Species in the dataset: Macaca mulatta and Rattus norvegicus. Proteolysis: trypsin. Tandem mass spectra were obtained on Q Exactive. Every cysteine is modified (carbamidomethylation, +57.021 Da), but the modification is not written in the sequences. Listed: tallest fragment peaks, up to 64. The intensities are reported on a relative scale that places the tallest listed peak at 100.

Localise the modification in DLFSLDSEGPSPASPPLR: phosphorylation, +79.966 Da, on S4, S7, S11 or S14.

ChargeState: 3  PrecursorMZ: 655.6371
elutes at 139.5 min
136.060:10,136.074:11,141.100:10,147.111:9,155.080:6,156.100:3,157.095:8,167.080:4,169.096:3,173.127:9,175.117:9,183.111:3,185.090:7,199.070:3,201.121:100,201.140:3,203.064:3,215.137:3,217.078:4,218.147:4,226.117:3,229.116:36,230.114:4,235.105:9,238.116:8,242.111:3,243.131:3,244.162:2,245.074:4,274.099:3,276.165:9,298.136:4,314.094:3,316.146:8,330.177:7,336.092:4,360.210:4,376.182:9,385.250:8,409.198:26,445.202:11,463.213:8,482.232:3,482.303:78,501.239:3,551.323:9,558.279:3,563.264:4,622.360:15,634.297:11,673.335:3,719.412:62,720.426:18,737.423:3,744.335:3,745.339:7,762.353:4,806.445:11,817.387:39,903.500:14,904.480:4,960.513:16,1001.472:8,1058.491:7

S14 is the site: DLFSLDSEGPSPAS(+79.97)PPLR. The site that agrees with y7^2 at 409.198 and y7 at 817.387 is S14 and not S11. Ion evidence (y7^2 at 409.198, y7 at 817.387 and y9 at 1001.472) fits S14, not S7. Compatible with y7^2 at 409.198, y7 at 817.387 and y9 at 1001.472: S14. Not compatible: S4.

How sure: 99%
Fragment ions: 141.100 internal-PA-CO, 155.080 internal-GP, 157.095 internal-PS-CO, 167.080 internal-PS-H2O, 169.096 internal-PA, 175.117 y1, 185.090 internal-PS, 199.070 internal-SE-H2O, 201.121 a2, 203.064 internal-DS, 217.078 internal-SE, 229.116 b2, 235.105 internal-FS, 242.111 internal-GPS, 274.099 internal-SEG, 276.165 y5-H3PO4^2, 316.146 y5-H2O^2, 336.092 internal-PAS(+79.97), 360.210 y7-H3PO4^2, 376.182 b3, 385.250 y3, 409.198 y7^2, 445.202 b4-H2O, 463.213 b4, 482.303 y4, 501.239 y9^2, 551.323 y5-H3PO4, 622.360 y6-H3PO4, 719.412 y7-H3PO4, 806.445 y8-H3PO4, 817.387 y7, 903.500 y9-H3PO4, 960.513 y10-H3PO4, 1001.472 y9, 1058.491 y10